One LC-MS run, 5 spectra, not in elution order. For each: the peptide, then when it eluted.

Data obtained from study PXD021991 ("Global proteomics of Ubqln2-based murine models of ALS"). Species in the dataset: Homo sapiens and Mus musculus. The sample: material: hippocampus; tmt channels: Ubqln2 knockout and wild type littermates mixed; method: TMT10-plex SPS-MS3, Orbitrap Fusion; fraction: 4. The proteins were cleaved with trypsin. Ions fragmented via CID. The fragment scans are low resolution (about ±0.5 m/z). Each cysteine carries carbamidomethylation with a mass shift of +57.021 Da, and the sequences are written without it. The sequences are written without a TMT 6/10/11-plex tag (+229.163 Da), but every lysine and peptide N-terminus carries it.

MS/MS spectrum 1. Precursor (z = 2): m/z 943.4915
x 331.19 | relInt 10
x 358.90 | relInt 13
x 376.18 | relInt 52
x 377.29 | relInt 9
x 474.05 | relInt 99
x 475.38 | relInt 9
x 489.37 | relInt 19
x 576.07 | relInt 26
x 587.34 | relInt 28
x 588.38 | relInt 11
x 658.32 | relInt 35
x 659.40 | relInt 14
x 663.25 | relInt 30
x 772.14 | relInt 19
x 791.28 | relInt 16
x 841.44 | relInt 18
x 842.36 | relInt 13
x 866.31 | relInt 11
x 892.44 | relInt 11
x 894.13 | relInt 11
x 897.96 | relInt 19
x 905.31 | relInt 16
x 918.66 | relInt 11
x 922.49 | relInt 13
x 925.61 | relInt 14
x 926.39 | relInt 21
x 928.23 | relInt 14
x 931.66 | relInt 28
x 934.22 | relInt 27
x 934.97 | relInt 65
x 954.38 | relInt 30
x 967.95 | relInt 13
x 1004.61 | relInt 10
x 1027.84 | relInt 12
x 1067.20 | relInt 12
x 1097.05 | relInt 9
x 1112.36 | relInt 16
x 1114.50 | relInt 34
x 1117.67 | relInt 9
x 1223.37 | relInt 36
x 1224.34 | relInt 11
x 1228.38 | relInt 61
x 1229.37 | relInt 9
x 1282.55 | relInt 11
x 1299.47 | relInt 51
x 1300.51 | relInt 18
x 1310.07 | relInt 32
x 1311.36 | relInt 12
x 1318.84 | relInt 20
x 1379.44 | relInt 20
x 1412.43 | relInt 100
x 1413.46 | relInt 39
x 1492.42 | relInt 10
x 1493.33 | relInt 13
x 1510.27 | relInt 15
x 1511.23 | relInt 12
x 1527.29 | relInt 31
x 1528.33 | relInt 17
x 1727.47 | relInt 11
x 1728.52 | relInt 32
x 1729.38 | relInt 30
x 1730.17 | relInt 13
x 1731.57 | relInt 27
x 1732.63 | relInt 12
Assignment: EDLANCYQSSLK
Chance of being right: 99%
Peak labels:
x 331.19 | relInt 10 | id a1
x 358.90 | relInt 13 | id b1
x 376.18 | relInt 52 | id y1
x 377.29 | relInt 9 | id y1 M+1
x 474.05 | relInt 99 | id b2
x 475.38 | relInt 9 | id n/a
x 489.37 | relInt 19 | id y2
x 576.07 | relInt 26 | id y3
x 587.34 | relInt 28 | id b3
x 588.38 | relInt 11 | id b3 M+1
x 658.32 | relInt 35 | id b4
x 659.40 | relInt 14 | id b4 M+1
x 663.25 | relInt 30 | id y4
x 772.14 | relInt 19 | id b5
x 791.28 | relInt 16 | id y5
x 841.44 | relInt 18 | id n/a
x 842.36 | relInt 13 | id n/a
x 866.31 | relInt 11 | id n/a
x 892.44 | relInt 11 | id n/a
x 894.13 | relInt 11 | id n/a
x 897.96 | relInt 19 | id n/a
x 905.31 | relInt 16 | id n/a
x 918.66 | relInt 11 | id n/a
x 922.49 | relInt 13 | id n/a
x 925.61 | relInt 14 | id n/a
x 926.39 | relInt 21 | id n/a
x 928.23 | relInt 14 | id n/a
x 931.66 | relInt 28 | id n/a
x 934.22 | relInt 27 | id precursor-H2O++
x 934.97 | relInt 65 | id n/a
x 954.38 | relInt 30 | id y6
x 967.95 | relInt 13 | id n/a
x 1004.61 | relInt 10 | id n/a
x 1027.84 | relInt 12 | id n/a
x 1067.20 | relInt 12 | id n/a
x 1097.05 | relInt 9 | id n/a
x 1112.36 | relInt 16 | id n/a
x 1114.50 | relInt 34 | id y7
x 1117.67 | relInt 9 | id n/a
x 1223.37 | relInt 36 | id b8
x 1224.34 | relInt 11 | id b8 M+1
x 1228.38 | relInt 61 | id y8
x 1229.37 | relInt 9 | id y8 M+1
x 1282.55 | relInt 11 | id y9-NH3 or a9
x 1299.47 | relInt 51 | id y9
x 1300.51 | relInt 18 | id y9 M+1
x 1310.07 | relInt 32 | id n/a
x 1311.36 | relInt 12 | id n/a
x 1318.84 | relInt 20 | id n/a
x 1379.44 | relInt 20 | id b10-H2O
x 1412.43 | relInt 100 | id y10
x 1413.46 | relInt 39 | id y10 M+1
x 1492.42 | relInt 10 | id b11-H2O
x 1493.33 | relInt 13 | id n/a
x 1510.27 | relInt 15 | id n/a
x 1511.23 | relInt 12 | id n/a
x 1527.29 | relInt 31 | id y11
x 1528.33 | relInt 17 | id y11 M+1
x 1727.47 | relInt 11 | id n/a
x 1728.52 | relInt 32 | id n/a
x 1729.38 | relInt 30 | id n/a
x 1730.17 | relInt 13 | id n/a
x 1731.57 | relInt 27 | id n/a
x 1732.63 | relInt 12 | id n/a
Recorded at 82.6 min

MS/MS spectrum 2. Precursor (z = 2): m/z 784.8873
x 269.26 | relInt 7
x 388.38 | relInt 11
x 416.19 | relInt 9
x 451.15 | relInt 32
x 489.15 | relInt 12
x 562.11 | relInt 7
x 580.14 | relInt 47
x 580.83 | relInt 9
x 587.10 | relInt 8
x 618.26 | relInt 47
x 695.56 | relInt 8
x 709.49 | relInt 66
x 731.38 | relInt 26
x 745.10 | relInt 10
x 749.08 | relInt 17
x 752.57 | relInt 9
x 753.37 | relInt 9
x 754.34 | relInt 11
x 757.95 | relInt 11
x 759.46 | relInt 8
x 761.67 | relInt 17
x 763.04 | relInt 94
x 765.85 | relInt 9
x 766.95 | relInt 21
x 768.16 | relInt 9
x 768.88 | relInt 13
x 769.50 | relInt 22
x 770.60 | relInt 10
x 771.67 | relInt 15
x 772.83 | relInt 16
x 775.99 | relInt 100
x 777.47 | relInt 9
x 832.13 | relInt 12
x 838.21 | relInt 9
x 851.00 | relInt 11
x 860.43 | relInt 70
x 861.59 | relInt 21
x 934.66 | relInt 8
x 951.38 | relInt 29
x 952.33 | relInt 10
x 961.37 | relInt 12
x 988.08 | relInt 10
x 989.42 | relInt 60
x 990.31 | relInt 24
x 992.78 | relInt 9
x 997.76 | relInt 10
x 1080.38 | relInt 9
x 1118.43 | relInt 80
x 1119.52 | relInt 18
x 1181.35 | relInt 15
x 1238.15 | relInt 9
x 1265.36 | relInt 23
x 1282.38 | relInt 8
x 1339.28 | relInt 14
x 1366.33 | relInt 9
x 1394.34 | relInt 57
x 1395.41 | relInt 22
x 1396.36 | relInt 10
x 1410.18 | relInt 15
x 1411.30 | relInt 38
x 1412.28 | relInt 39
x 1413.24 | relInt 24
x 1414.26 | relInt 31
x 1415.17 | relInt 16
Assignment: GTTELEEEFER
Chance of being right: 99%
Peak labels:
x 269.26 | relInt 7 | id n/a
x 388.38 | relInt 11 | id n/a
x 416.19 | relInt 9 | id n/a
x 451.15 | relInt 32 | id y3
x 489.15 | relInt 12 | id b3
x 562.11 | relInt 7 | id y4-H2O
x 580.14 | relInt 47 | id y4
x 580.83 | relInt 9 | id n/a
x 587.10 | relInt 8 | id n/a
x 618.26 | relInt 47 | id b4
x 695.56 | relInt 8 | id n/a
x 709.49 | relInt 66 | id y5
x 731.38 | relInt 26 | id b5
x 745.10 | relInt 10 | id n/a
x 749.08 | relInt 17 | id n/a
x 752.57 | relInt 9 | id n/a
x 753.37 | relInt 9 | id n/a
x 754.34 | relInt 11 | id n/a
x 757.95 | relInt 11 | id n/a
x 759.46 | relInt 8 | id n/a
x 761.67 | relInt 17 | id n/a
x 763.04 | relInt 94 | id n/a
x 765.85 | relInt 9 | id n/a
x 766.95 | relInt 21 | id n/a
x 768.16 | relInt 9 | id n/a
x 768.88 | relInt 13 | id n/a
x 769.50 | relInt 22 | id n/a
x 770.60 | relInt 10 | id n/a
x 771.67 | relInt 15 | id n/a
x 772.83 | relInt 16 | id n/a
x 775.99 | relInt 100 | id precursor-H2O++
x 777.47 | relInt 9 | id n/a
x 832.13 | relInt 12 | id n/a
x 838.21 | relInt 9 | id y6
x 851.00 | relInt 11 | id n/a
x 860.43 | relInt 70 | id b6
x 861.59 | relInt 21 | id b6 M+1
x 934.66 | relInt 8 | id n/a
x 951.38 | relInt 29 | id y7
x 952.33 | relInt 10 | id y7 M+1
x 961.37 | relInt 12 | id n/a
x 988.08 | relInt 10 | id n/a
x 989.42 | relInt 60 | id b7
x 990.31 | relInt 24 | id b7 M+1
x 992.78 | relInt 9 | id n/a
x 997.76 | relInt 10 | id n/a
x 1080.38 | relInt 9 | id y8
x 1118.43 | relInt 80 | id b8
x 1119.52 | relInt 18 | id b8 M+1
x 1181.35 | relInt 15 | id y9
x 1238.15 | relInt 9 | id n/a
x 1265.36 | relInt 23 | id n/a
x 1282.38 | relInt 8 | id y10
x 1339.28 | relInt 14 | id n/a
x 1366.33 | relInt 9 | id n/a
x 1394.34 | relInt 57 | id n/a
x 1395.41 | relInt 22 | id n/a
x 1396.36 | relInt 10 | id n/a
x 1410.18 | relInt 15 | id n/a
x 1411.30 | relInt 38 | id n/a
x 1412.28 | relInt 39 | id n/a
x 1413.24 | relInt 24 | id n/a
x 1414.26 | relInt 31 | id n/a
x 1415.17 | relInt 16 | id n/a
Recorded at 80.3 min

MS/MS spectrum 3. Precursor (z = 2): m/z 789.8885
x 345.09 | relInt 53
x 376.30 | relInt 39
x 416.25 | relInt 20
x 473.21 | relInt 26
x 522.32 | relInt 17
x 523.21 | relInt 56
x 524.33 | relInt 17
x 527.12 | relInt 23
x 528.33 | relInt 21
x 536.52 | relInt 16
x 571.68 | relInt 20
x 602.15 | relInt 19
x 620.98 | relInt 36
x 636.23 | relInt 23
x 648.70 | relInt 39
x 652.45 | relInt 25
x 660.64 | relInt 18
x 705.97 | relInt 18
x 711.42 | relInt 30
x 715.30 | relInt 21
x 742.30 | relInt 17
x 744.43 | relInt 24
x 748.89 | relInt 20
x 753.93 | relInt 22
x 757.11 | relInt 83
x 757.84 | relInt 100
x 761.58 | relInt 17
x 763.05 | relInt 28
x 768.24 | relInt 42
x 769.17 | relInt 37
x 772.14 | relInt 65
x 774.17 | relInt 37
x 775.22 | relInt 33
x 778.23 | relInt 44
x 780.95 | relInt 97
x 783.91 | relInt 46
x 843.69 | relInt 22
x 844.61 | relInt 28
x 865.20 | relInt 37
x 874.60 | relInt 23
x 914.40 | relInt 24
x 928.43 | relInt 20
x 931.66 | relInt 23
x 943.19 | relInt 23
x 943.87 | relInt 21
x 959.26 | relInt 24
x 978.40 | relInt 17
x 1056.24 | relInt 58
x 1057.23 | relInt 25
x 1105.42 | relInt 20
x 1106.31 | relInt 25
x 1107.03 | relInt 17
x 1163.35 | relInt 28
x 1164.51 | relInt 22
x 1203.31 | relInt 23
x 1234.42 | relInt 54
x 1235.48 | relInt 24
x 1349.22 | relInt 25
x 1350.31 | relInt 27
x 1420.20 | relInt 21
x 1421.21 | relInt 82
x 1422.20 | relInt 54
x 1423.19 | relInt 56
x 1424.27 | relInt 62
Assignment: DAGYCMEFK
Chance of being right: 99%
Peak labels:
x 345.09 | relInt 53 | id b1
x 376.30 | relInt 39 | id y1
x 416.25 | relInt 20 | id b2
x 473.21 | relInt 26 | id b3
x 522.32 | relInt 17 | id n/a
x 523.21 | relInt 56 | id y2
x 524.33 | relInt 17 | id y2 M+1
x 527.12 | relInt 23 | id n/a
x 528.33 | relInt 21 | id n/a
x 536.52 | relInt 16 | id n/a
x 571.68 | relInt 20 | id n/a
x 602.15 | relInt 19 | id n/a
x 620.98 | relInt 36 | id n/a
x 636.23 | relInt 23 | id b4
x 648.70 | relInt 39 | id n/a
x 652.45 | relInt 25 | id y3
x 660.64 | relInt 18 | id n/a
x 705.97 | relInt 18 | id n/a
x 711.42 | relInt 30 | id n/a
x 715.30 | relInt 21 | id n/a
x 742.30 | relInt 17 | id n/a
x 744.43 | relInt 24 | id n/a
x 748.89 | relInt 20 | id n/a
x 753.93 | relInt 22 | id n/a
x 757.11 | relInt 83 | id n/a
x 757.84 | relInt 100 | id n/a
x 761.58 | relInt 17 | id n/a
x 763.05 | relInt 28 | id n/a
x 768.24 | relInt 42 | id n/a
x 769.17 | relInt 37 | id n/a
x 772.14 | relInt 65 | id n/a
x 774.17 | relInt 37 | id n/a
x 775.22 | relInt 33 | id n/a
x 778.23 | relInt 44 | id b5-H2O
x 780.95 | relInt 97 | id precursor-H2O++
x 783.91 | relInt 46 | id n/a
x 843.69 | relInt 22 | id n/a
x 844.61 | relInt 28 | id n/a
x 865.20 | relInt 37 | id n/a
x 874.60 | relInt 23 | id n/a
x 914.40 | relInt 24 | id n/a
x 928.43 | relInt 20 | id n/a
x 931.66 | relInt 23 | id n/a
x 943.19 | relInt 23 | id y5
x 943.87 | relInt 21 | id n/a
x 959.26 | relInt 24 | id n/a
x 978.40 | relInt 17 | id n/a
x 1056.24 | relInt 58 | id b7
x 1057.23 | relInt 25 | id b7 M+1
x 1105.42 | relInt 20 | id n/a
x 1106.31 | relInt 25 | id y6
x 1107.03 | relInt 17 | id n/a
x 1163.35 | relInt 28 | id y7
x 1164.51 | relInt 22 | id y7 M+1
x 1203.31 | relInt 23 | id b8
x 1234.42 | relInt 54 | id y8
x 1235.48 | relInt 24 | id y8 M+1
x 1349.22 | relInt 25 | id n/a
x 1350.31 | relInt 27 | id n/a
x 1420.20 | relInt 21 | id n/a
x 1421.21 | relInt 82 | id n/a
x 1422.20 | relInt 54 | id n/a
x 1423.19 | relInt 56 | id n/a
x 1424.27 | relInt 62 | id n/a
Recorded at 86.0 min

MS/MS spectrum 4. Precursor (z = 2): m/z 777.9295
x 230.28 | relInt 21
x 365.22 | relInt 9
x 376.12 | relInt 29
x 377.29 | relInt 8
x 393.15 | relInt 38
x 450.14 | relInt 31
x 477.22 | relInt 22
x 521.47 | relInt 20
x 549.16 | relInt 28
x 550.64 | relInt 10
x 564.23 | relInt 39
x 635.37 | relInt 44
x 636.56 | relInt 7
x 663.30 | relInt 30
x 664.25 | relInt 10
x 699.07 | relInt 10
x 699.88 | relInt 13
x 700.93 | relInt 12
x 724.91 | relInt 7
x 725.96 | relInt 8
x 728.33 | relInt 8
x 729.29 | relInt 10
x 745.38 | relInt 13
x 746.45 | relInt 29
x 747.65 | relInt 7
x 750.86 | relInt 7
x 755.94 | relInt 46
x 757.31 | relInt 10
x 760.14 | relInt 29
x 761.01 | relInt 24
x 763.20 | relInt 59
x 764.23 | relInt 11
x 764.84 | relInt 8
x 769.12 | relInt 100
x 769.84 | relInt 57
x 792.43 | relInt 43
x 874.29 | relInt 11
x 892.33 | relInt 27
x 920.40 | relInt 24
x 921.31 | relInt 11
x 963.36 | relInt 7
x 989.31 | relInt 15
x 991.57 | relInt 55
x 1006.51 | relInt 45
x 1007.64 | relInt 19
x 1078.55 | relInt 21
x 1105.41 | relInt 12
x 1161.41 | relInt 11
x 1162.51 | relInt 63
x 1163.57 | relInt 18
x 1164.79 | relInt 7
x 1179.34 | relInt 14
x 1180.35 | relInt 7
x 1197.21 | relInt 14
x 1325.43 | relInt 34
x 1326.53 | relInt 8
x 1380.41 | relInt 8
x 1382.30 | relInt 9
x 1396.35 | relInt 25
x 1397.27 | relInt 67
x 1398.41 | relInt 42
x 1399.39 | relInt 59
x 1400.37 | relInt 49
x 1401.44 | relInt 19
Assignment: YGVNEQASTK
Chance of being right: 99%
Peak labels:
x 230.28 | relInt 21 | id n/a
x 365.22 | relInt 9 | id a1
x 376.12 | relInt 29 | id y1
x 377.29 | relInt 8 | id y1 M+1
x 393.15 | relInt 38 | id b1
x 450.14 | relInt 31 | id b2
x 477.22 | relInt 22 | id y2
x 521.47 | relInt 20 | id n/a
x 549.16 | relInt 28 | id b3
x 550.64 | relInt 10 | id n/a
x 564.23 | relInt 39 | id y3
x 635.37 | relInt 44 | id y4
x 636.56 | relInt 7 | id y4 M+1
x 663.30 | relInt 30 | id b4
x 664.25 | relInt 10 | id b4 M+1
x 699.07 | relInt 10 | id n/a
x 699.88 | relInt 13 | id n/a
x 700.93 | relInt 12 | id n/a
x 724.91 | relInt 7 | id n/a
x 725.96 | relInt 8 | id n/a
x 728.33 | relInt 8 | id n/a
x 729.29 | relInt 10 | id n/a
x 745.38 | relInt 13 | id y5-H2O
x 746.45 | relInt 29 | id n/a
x 747.65 | relInt 7 | id n/a
x 750.86 | relInt 7 | id n/a
x 755.94 | relInt 46 | id n/a
x 757.31 | relInt 10 | id n/a
x 760.14 | relInt 29 | id n/a
x 761.01 | relInt 24 | id n/a
x 763.20 | relInt 59 | id y5
x 764.23 | relInt 11 | id y5 M+1
x 764.84 | relInt 8 | id n/a
x 769.12 | relInt 100 | id precursor-H2O++
x 769.84 | relInt 57 | id precursor-NH3++
x 792.43 | relInt 43 | id b5
x 874.29 | relInt 11 | id n/a
x 892.33 | relInt 27 | id y6
x 920.40 | relInt 24 | id b6
x 921.31 | relInt 11 | id b6 M+1
x 963.36 | relInt 7 | id a7
x 989.31 | relInt 15 | id n/a
x 991.57 | relInt 55 | id b7
x 1006.51 | relInt 45 | id y7
x 1007.64 | relInt 19 | id y7 M+1
x 1078.55 | relInt 21 | id b8
x 1105.41 | relInt 12 | id y8
x 1161.41 | relInt 11 | id b9-H2O
x 1162.51 | relInt 63 | id y9
x 1163.57 | relInt 18 | id y9 M+1
x 1164.79 | relInt 7 | id n/a
x 1179.34 | relInt 14 | id b9
x 1180.35 | relInt 7 | id b9 M+1
x 1197.21 | relInt 14 | id n/a
x 1325.43 | relInt 34 | id n/a
x 1326.53 | relInt 8 | id n/a
x 1380.41 | relInt 8 | id n/a
x 1382.30 | relInt 9 | id n/a
x 1396.35 | relInt 25 | id n/a
x 1397.27 | relInt 67 | id n/a
x 1398.41 | relInt 42 | id n/a
x 1399.39 | relInt 59 | id n/a
x 1400.37 | relInt 49 | id n/a
x 1401.44 | relInt 19 | id n/a
Recorded at 33.4 min

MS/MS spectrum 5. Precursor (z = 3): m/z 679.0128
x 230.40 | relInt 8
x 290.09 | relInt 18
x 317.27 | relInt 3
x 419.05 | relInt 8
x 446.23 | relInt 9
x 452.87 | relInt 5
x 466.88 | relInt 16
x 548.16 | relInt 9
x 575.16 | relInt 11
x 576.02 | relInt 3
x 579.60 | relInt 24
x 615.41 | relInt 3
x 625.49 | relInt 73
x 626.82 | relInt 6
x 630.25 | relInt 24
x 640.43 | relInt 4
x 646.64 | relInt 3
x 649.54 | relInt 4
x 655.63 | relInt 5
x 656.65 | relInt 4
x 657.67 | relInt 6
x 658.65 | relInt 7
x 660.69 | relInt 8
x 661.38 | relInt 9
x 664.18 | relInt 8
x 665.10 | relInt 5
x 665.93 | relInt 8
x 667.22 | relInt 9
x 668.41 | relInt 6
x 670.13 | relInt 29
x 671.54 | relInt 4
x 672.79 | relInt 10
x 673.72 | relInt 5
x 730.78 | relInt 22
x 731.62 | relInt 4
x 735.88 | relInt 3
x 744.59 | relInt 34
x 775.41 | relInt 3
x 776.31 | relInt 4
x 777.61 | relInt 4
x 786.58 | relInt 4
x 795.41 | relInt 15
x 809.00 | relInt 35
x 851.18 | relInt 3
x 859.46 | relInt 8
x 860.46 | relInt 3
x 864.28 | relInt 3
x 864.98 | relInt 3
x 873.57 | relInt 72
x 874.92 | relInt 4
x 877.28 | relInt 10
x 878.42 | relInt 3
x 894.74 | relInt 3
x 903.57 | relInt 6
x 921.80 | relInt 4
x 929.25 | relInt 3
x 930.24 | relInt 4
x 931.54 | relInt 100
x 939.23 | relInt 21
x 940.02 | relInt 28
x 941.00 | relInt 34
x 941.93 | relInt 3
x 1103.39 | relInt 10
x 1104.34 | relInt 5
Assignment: SEEKPETVEEEDR
Chance of being right: 99%
Peak labels:
x 230.40 | relInt 8 | id n/a
x 290.09 | relInt 18 | id y2
x 317.27 | relInt 3 | id b1
x 419.05 | relInt 8 | id y3
x 446.23 | relInt 9 | id b2
x 452.87 | relInt 5 | id n/a
x 466.88 | relInt 16 | id b4++
x 548.16 | relInt 9 | id y4
x 575.16 | relInt 11 | id b3
x 576.02 | relInt 3 | id b3 M+1
x 579.60 | relInt 24 | id b6++
x 615.41 | relInt 3 | id n/a
x 625.49 | relInt 73 | id n/a
x 626.82 | relInt 6 | id n/a
x 630.25 | relInt 24 | id b7++
x 640.43 | relInt 4 | id n/a
x 646.64 | relInt 3 | id n/a
x 649.54 | relInt 4 | id n/a
x 655.63 | relInt 5 | id n/a
x 656.65 | relInt 4 | id n/a
x 657.67 | relInt 6 | id n/a
x 658.65 | relInt 7 | id n/a
x 660.69 | relInt 8 | id n/a
x 661.38 | relInt 9 | id n/a
x 664.18 | relInt 8 | id n/a
x 665.10 | relInt 5 | id n/a
x 665.93 | relInt 8 | id n/a
x 667.22 | relInt 9 | id n/a
x 668.41 | relInt 6 | id n/a
x 670.13 | relInt 29 | id n/a
x 671.54 | relInt 4 | id n/a
x 672.79 | relInt 10 | id n/a
x 673.72 | relInt 5 | id n/a
x 730.78 | relInt 22 | id y10++
x 731.62 | relInt 4 | id n/a
x 735.88 | relInt 3 | id n/a
x 744.59 | relInt 34 | id b9++
x 775.41 | relInt 3 | id n/a
x 776.31 | relInt 4 | id y6
x 777.61 | relInt 4 | id n/a
x 786.58 | relInt 4 | id n/a
x 795.41 | relInt 15 | id y11++
x 809.00 | relInt 35 | id b10++
x 851.18 | relInt 3 | id n/a
x 859.46 | relInt 8 | id n/a
x 860.46 | relInt 3 | id n/a
x 864.28 | relInt 3 | id n/a
x 864.98 | relInt 3 | id n/a
x 873.57 | relInt 72 | id b11++
x 874.92 | relInt 4 | id n/a
x 877.28 | relInt 10 | id y7
x 878.42 | relInt 3 | id y7 M+1
x 894.74 | relInt 3 | id n/a
x 903.57 | relInt 6 | id n/a
x 921.80 | relInt 4 | id n/a
x 929.25 | relInt 3 | id n/a
x 930.24 | relInt 4 | id n/a
x 931.54 | relInt 100 | id n/a
x 939.23 | relInt 21 | id n/a
x 940.02 | relInt 28 | id n/a
x 941.00 | relInt 34 | id n/a
x 941.93 | relInt 3 | id n/a
x 1103.39 | relInt 10 | id y9
x 1104.34 | relInt 5 | id y9 M+1
Recorded at 26.8 min